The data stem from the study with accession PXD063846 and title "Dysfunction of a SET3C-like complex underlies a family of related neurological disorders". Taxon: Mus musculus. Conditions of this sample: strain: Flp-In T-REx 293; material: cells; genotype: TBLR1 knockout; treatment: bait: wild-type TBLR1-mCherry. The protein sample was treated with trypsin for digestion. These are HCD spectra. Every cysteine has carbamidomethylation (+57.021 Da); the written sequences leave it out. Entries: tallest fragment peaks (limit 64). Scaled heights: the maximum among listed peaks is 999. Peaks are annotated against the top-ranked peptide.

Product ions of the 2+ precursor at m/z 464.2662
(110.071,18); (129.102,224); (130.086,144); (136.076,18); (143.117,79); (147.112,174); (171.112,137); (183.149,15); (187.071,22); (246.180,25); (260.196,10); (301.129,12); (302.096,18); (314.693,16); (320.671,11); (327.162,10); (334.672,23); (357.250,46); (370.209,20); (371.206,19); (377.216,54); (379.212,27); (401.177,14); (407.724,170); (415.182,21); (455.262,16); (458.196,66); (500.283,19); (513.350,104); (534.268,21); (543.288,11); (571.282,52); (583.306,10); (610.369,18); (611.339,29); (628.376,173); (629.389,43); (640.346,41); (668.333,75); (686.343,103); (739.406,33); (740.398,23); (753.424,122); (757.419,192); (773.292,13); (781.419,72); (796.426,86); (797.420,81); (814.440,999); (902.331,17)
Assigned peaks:
y1-H2O: 129.102
y1-NH3: 130.086
a2: 143.117
y1: 147.112
b2: 171.112
int GQ(+0.98): 187.071
y2: 260.196
int GQ(+0.98)D: 302.096
y5++: 314.693
b6++: 334.672
y3: 357.250
y6-H2O++: 370.209
y6++: 379.212
int Q(+0.98)DR: 401.177
y7++: 407.724
b4: 415.182
precursor-H2O++: 455.262
int GQ(+0.98)DR: 458.196
y4: 513.350
a5: 543.288
b5: 571.282
y5-H2O: 610.369
y5: 628.376
b6: 668.333
y6-H2O: 739.406
y6-NH3: 740.398
a7: 753.424
y6: 757.419
b7: 781.419
y7-H2O: 796.426
y7-NH3: 797.420
y7: 814.440
Candidate: LGQ(+0.98)DRPIK
Posterior probability: 99%
Competing matches: none
Modifications: deamidation on Q3 | Molecular formula: C40H70N12O13 | Mass error: -0.7 ppm | Intensity explained: 87% | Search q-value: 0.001 | Taxon: Mus musculus | Measured neutral mass: 926.518 Da